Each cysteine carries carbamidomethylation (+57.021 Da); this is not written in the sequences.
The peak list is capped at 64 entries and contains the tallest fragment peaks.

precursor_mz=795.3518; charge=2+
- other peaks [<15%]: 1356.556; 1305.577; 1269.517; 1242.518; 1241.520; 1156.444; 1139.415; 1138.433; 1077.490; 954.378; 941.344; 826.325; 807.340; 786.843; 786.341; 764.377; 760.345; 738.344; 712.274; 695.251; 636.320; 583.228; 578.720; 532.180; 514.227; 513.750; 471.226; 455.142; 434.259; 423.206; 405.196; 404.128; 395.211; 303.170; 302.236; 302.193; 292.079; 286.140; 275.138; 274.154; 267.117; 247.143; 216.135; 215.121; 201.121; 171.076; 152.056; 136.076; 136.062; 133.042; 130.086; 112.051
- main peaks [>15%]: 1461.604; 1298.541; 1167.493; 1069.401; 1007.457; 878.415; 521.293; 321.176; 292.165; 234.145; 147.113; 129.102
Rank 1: KYMCENQDSISSK (0.99)
Modified residues: only the fixed ones
Calculated monoisotopic mass: 1588.6861 Da
Mass error: +1.8 ppm
Bond coverage: 12 of 12
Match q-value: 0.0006
Observed mass: 1588.689 Da
Specificity: one end was not made by the enzyme
Order taken from the database: none
Interpreted peaks: 147.11 is y1; 234.15 is y2; 321.18 is y3; 434.26 is y4; 521.29 is y5; 636.32 is y6; 764.38 is y7; 878.42 is y8; 1007.46 is y9; 1167.49 is y10; 1298.54 is y11; 1461.60 is y12; 292.17 is b2; 423.21 is b3; 583.23 is b4; 712.27 is b5; 826.33 is b6; 954.38 is b7; 1069.40 is b8; 1156.44 is b9; 578.72 is b9++; 1269.52 is b10; 1356.56 is b11; 129.10 is y1-H2O; 130.09 is y1-NH3; 216.14 is y2-H2O; 303.17 is y3-H2O; 274.15 is b2-H2O; 275.14 is b2-NH3; 405.20 is b3-H2O; 695.25 is b5-NH3; 1138.43 is b9-H2O; 1139.42 is b9-NH3; 395.21 is a3; 1241.52 is a10; 786.34 is parent-H2O++; 786.84 is parent-NH3++; 201.12 is internal SI; 292.08 is internal MC; 455.14 is internal YMC; 532.18 is internal CENQ; 133.04 is C(cam) immonium; 136.08 is Y immonium; 1242.52 is a10 13C

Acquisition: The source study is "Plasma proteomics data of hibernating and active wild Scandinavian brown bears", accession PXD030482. The sample was prepared from Ursus arctos arctos. Recorded for this sample: material: blood plasma (EDTA); extract: 50K MWCO filter permeate. The digesting enzyme was trypsin. The instrument was Q Exactive HF, and the fragmentation method was HCD.